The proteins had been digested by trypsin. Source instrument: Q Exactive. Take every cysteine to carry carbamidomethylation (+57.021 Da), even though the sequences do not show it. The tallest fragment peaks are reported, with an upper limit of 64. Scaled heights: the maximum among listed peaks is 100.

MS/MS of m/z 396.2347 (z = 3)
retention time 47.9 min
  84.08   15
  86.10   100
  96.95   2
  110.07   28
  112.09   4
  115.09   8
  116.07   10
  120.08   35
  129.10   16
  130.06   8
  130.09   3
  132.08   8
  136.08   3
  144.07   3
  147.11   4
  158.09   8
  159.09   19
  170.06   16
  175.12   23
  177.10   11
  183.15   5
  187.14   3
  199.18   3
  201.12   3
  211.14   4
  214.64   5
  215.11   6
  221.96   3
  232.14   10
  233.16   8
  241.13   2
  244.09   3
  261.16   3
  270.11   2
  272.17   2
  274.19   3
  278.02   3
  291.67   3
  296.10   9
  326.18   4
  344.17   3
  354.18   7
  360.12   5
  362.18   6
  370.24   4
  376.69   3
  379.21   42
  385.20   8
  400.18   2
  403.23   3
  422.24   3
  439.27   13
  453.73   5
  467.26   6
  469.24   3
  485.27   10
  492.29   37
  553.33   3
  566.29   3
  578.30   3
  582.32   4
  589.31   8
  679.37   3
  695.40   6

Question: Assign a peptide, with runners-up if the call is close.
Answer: LKAGDPLIFGR
Match confidence: high

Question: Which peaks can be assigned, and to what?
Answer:
mz,ion
84.08,Imm-K-NH3
86.10,Imm-L/I
112.09,Imm-R-NH3
120.08,Imm-F
158.09,y1-NH3+
175.12,y1+
183.15,int PL-CO
211.14,int PL
215.11,y2-NH3+
232.14,y2+
233.16,int IF-CO
244.09,int AGD
261.16,int IF
270.11,int GDP
291.67,b6++
362.18,y3-NH3+
370.24,b4+
379.21,y3+
467.26,b5-H2O+
485.27,b5+
492.29,y4+
582.32,b6+
695.40,b7+

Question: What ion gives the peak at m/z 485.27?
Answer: m/z 485.27 represents b5+, namely the first 5 residues (LKAGD), charge 1+.

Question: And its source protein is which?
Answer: uroporphyrinogen-III C-methyltransferase (cobA, A0A0K2GAM7), residues 92 to 102.

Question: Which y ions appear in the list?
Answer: y1, y2, y3 and y4.